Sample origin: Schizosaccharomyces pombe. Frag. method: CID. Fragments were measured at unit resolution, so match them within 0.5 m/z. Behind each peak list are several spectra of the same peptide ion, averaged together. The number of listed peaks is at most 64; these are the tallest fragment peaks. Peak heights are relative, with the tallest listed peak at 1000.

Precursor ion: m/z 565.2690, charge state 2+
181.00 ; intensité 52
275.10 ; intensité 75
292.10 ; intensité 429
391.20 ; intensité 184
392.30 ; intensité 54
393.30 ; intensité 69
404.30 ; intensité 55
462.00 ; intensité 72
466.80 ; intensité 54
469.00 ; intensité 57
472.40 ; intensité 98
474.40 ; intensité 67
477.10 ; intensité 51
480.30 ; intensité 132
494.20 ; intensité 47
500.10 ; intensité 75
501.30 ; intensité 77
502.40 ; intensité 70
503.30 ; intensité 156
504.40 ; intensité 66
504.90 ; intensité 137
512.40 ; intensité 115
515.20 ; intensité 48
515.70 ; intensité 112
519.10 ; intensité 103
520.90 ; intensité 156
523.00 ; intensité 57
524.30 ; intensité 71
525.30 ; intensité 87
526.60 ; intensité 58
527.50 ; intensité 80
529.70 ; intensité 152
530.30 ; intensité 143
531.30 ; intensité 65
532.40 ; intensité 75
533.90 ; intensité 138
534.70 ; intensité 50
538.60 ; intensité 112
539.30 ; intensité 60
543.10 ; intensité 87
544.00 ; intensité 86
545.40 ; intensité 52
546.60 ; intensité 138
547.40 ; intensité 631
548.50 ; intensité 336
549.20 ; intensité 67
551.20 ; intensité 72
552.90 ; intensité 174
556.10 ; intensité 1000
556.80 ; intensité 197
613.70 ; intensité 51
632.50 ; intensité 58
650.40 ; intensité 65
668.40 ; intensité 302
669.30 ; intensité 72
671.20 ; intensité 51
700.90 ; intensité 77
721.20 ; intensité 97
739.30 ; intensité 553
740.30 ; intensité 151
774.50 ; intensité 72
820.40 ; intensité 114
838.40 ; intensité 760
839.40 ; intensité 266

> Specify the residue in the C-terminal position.
Arginine, R.

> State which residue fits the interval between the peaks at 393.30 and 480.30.
The residue mass of serine (S) is 87.03, which matches the gap of 87.00.

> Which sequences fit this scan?
1. YQVATSSAM(ox)R (0.99)

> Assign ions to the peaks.
275.10 (b2-NH3) | 292.10 (b2) | 391.20 (b3) | 392.30 (b3 isotope) | 393.30 (y3) | 480.30 (y4) | 549.20 (y5-H2O) | 556.10 (p-H2O(2+)) | 668.40 (y6) | 669.30 (y6 isotope) | 739.30 (y7) | 740.30 (y7 isotope) | 820.40 (y8-H2O) | 838.40 (y8) | 839.40 (y8 isotope)

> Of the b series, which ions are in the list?
b2 and b3.

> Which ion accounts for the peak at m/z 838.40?
The signal at m/z 838.40 is annotated y8: the last 8 residues (VATSSAMR), charge 1+.